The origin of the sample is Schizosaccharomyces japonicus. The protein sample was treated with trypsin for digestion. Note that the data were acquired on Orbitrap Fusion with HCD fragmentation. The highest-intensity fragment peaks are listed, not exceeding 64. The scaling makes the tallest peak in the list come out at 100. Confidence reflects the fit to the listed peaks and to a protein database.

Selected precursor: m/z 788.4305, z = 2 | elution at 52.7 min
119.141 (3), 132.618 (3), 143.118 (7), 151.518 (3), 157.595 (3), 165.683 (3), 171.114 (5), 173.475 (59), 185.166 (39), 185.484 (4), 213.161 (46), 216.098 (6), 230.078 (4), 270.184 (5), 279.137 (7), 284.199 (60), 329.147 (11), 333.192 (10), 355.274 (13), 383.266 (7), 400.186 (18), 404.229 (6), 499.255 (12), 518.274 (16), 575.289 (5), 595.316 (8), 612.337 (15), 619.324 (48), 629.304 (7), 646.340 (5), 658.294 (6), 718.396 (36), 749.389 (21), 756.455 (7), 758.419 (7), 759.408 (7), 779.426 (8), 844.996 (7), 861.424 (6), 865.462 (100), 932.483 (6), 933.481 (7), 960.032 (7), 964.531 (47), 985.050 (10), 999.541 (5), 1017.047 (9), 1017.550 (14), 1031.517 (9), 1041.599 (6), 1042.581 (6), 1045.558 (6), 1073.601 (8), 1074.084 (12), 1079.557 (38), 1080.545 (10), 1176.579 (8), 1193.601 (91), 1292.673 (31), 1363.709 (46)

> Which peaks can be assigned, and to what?
333.192: y2; 404.229: y3; 518.274: y4; 619.324: y5; 718.396: y6; 865.462: y7; 964.531: y8; 1079.557: y9; 1193.601: y10; 1292.673: y11; 1363.709: y12; 213.161: b2; 284.199: b3; 383.266: b4; 612.337: b6; 1176.579: y10-17; 595.316: b6-17; 185.166: a2; 355.274: a4; 779.426: parent-18^2; 143.118: VA-28 internal; 171.114: VA internal; 216.098: TN internal; 230.078: ND internal; 270.184: VAV internal; 329.147: VND internal; 400.186: AVND internal

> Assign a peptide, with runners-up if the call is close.
IVAVNDVFVTNAWK 0.99